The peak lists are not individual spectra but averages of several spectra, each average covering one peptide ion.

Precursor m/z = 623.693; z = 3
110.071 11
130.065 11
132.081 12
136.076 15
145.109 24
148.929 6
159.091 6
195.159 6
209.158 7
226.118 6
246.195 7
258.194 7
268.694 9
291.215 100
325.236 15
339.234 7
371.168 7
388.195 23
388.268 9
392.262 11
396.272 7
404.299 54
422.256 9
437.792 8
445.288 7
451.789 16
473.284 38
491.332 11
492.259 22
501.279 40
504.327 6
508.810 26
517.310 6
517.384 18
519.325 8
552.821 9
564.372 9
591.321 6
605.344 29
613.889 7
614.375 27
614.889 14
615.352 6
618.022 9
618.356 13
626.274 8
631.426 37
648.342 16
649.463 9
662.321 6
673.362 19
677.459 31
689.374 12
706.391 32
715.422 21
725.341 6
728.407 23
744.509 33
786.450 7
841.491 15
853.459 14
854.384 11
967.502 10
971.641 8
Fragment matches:
145.109,cleaved tag
209.158,b1^2
339.234,b3^2
451.789,b5^2
492.259,y4
508.810,b6^2
564.372,b2
605.344,y5
618.022,prec-NH3^3
618.356,prec-NH3^3 isotope
649.463,a3
677.459,b3
706.391,y6
853.459,y7
967.502,y8
Candidate: [+144.1021]-K[+144.1021]FLPQNFTIMVSR (prob. 99%)
Monoisotopic mass: 1868.0586 Da; Cleavages seen: 8 of 12; Order taken from the database: P4-Q5, M10-R13

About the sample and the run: The sample derives from Plasmodium falciparum. Fragmentation: HCD.